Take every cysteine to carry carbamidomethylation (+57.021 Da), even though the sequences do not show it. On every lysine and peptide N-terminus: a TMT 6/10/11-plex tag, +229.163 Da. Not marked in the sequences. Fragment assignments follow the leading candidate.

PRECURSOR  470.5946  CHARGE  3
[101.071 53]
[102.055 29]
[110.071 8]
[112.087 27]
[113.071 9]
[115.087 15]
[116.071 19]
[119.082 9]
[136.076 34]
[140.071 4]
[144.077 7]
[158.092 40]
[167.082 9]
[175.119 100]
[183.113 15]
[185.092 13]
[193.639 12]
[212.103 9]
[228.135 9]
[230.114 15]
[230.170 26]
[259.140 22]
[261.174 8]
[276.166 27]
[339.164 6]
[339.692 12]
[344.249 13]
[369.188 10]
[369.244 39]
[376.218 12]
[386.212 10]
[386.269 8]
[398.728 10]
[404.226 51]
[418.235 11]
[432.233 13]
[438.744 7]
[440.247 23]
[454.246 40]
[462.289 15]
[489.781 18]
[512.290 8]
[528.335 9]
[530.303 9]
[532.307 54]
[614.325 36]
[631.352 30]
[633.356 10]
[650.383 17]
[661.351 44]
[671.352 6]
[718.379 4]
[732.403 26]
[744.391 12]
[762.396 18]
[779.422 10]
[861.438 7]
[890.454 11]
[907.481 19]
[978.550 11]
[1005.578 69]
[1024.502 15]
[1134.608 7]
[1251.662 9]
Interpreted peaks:
mz,ion
175.119,y1
276.166,y2
404.226,y3
631.352,y5
732.403,y6
861.438,y7
1024.502,y8
386.269,b1
193.639,b1²⁺
339.692,b3²⁺
779.422,b4
907.481,b5
454.246,b5²⁺
1134.608,b7
158.092,y1-NH3
259.140,y2-NH3
386.212,y3-H2O
614.325,y5-NH3
532.307,b2-NH3
661.351,b3-NH3
762.396,b4-NH3
890.454,b5-NH3
650.383,a3
212.103,int(TQ-H2O)
228.135,int(QV)
230.114,int(TQ)
101.071,Q immonium
102.055,E immonium
112.087,R-NH3 immonium
136.076,Y immonium
230.170,tag ion
Rank 1: RYETQVQTR
Est. probability: 99%
Mods: only the fixed ones | Calculated mass: 1408.7626 Da | Mass error: -0.4 ppm | Intensity explained: 65% | Cleavages seen: 8 of 8 | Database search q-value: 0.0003 | Precursor neutral mass: 1408.762 Da

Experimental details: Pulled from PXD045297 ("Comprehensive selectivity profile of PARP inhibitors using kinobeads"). The analysed material came from Homo sapiens. Sample details: material: lysate mix of HEK293, K-562, HepG2 cells and placenta; method: kinobeads pull-down, TMT labelled. The digest was prepared with trypsin.